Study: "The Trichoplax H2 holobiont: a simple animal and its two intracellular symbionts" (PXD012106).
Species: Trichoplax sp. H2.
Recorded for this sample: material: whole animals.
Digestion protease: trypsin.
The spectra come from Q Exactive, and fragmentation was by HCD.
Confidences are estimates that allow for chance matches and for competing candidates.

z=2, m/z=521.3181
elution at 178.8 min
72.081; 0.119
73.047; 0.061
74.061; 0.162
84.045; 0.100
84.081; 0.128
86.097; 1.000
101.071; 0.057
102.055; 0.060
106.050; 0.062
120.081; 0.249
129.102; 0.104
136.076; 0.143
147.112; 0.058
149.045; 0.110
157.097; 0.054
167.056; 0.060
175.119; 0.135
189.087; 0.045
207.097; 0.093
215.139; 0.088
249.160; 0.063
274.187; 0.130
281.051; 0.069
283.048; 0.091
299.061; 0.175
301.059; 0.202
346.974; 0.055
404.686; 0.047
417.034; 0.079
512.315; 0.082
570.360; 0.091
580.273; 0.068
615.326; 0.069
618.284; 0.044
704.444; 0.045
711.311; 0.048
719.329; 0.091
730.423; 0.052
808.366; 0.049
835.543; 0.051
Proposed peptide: EIIRPLITS
Probability: 90%
Error: -1.3 ppm | Explained intensity: 40% | Backbone bonds with an ion: 3 of 8 | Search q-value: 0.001 | Protein: Cytosolic Fe-S cluster assembly factor NUBP2 homolog (TRIADDRAFT_53697, B3RPX4) | Protein positions: 257-265
Marked peaks: 86.097 [imm. L/I] | 74.061 [imm. T] | 84.045 [imm. E-H2O] | 207.097 [y2] | 215.139 [a2] | 512.315 [b4] | 106.050 [y1] | 102.055 [a1] | 835.543 [b7] | 704.444 [b6-H2O] | 189.087 [y2-H2O]